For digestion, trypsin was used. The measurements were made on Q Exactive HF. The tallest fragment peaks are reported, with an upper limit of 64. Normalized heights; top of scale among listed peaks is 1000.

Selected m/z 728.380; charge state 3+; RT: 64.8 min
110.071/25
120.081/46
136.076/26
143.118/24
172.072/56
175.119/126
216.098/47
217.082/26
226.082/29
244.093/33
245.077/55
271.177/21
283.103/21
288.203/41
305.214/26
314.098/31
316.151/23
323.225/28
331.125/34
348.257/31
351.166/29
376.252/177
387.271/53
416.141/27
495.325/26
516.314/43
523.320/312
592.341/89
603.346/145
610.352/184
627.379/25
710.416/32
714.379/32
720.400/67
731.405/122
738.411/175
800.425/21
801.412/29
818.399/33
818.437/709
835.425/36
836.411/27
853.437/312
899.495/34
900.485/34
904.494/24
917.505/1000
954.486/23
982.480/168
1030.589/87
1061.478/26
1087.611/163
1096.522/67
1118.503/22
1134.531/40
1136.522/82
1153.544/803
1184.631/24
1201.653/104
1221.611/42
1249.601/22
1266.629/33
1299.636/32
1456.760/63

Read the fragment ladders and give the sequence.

The precursor ion at m/z 728.380 carries charge 3+, so its neutral mass is 2182.118 Da.

Stepping through the y ions from the C-terminus, beginning from water plus a proton (19.018):
y1 175.119: +156.101 = R
y2 288.203: +113.084 = L/I
y3 387.271: +99.068 = V
y4 516.314: +129.043 = E
y5 603.346: +87.032 = S
y6 731.405: +128.059 = Q
y7 818.437: +87.032 = S
y8 917.505: +99.068 = V
y9 1030.589: +113.084 = L/I
y10 1087.611: +57.022 = G
y11 1201.653: +114.042 = N
Delta (MH+ - last y): 981.47 = residues left unassigned

Series: b; read from: N-terminus; start: a proton (1.007):
b1 376.252: +375.245 = A with the terminal +304.21
b2 523.320: +147.068 = F
b3 610.352: +87.032 = S
b4 738.411: +128.059 = Q
b5 853.437: +115.026 = D
b6 982.480: +129.043 = E
b7 1096.522: +114.042 = N
b8 1153.544: +57.022 = G
b9 1266.629: +113.085 = L/I

The sequence assigned to this spectrum is (+304.21)-AFSQDENGIVSQSEVIR, and its computed mass is 2182.119 Da. The masses do not tell L from I, so that choice is not read from the ladders.

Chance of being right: 0.99
Explained peaks: 917.51 [y8] | 1153.54 [b8] | 818.44 [y7] | 853.44 [b5] | 523.32 [b2] | 610.35 [b3] | 376.25 [b1] | 738.41 [b4] | 982.48 [b6] | 1087.61 [y10] | 603.35 [y5] | 175.12 [y1] | 731.41 [y6] | 1201.65 [y11] | 592.34 [b3-H2O] | 1030.59 [y9] | 1136.52 [b8-NH3] | 1096.52 [b7] | 720.40 [b4-H2O] | 172.07 [internal-NG] | 245.08 [internal-DE] | 387.27 [y3] | 216.10 [internal-SQ] | 120.08 [imm. F] | 516.31 [y4] | 288.20 [y2] | 835.43 [b5-H2O] | 899.50 [y8-H2O] | 331.13 [internal-SQD] | 900.49 [y8-NH3] | 244.09 [internal-QD] | 1266.63 [b9] | 710.42 [a4] | 714.38 [y6-NH3] | 348.26 [a1] | 801.41 [y7-NH3] | 836.41 [b5-NH3] | 416.14 [internal-DENG] | 495.33 [a2] | 305.21 [tag ion] | 217.08 [internal-SE] | 1184.63 [y11-NH3] | 316.15 [internal-SEV] | 954.49 [a6] | 1249.60 [b9-NH3] | 271.18 [y2-NH3] | 800.43 [y7-H2O]